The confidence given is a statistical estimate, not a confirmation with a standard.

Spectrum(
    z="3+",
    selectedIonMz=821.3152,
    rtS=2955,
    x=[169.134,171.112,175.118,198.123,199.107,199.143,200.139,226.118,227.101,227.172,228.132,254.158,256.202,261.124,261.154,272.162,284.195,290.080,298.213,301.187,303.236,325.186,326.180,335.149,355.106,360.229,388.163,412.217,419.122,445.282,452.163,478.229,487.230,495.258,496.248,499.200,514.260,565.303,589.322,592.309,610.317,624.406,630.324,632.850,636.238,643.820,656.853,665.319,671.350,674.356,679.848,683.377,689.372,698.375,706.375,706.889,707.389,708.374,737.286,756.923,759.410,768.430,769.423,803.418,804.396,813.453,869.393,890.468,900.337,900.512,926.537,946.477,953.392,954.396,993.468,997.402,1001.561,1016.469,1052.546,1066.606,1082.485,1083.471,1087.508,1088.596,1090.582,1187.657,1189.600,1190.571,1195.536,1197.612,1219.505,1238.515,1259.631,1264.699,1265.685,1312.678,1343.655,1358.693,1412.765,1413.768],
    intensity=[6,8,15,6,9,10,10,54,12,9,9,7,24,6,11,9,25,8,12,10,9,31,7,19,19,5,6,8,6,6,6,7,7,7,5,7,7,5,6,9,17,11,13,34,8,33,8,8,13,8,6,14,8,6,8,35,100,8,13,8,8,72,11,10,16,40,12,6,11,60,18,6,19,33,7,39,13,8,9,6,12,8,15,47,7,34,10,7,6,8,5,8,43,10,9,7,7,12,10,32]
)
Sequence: (cam)-GLC(cam)VDGEC(cam)VC(cam)EEPYTGEDC(cam)R
Probability: 40%
Next best: anything else [60%]
Neutral mass: 2460.924 Da
What each peak is: 175.118: y1; 335.149: y2; 636.238: y5; 737.286: y6; 900.337: y7; 997.402: y8; 499.200: y8²⁺; 228.132: b2; 388.163: b3; 487.230: b4; 200.139: a2

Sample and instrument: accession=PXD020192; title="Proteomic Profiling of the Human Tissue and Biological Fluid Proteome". The sample originates from Homo sapiens. Sample conditions: material: medulla oblongata; clinical group: normal. The protein sample was treated with trypsin for digestion. Recorded with HCD fragmentation (instrument: Q Exactive HF).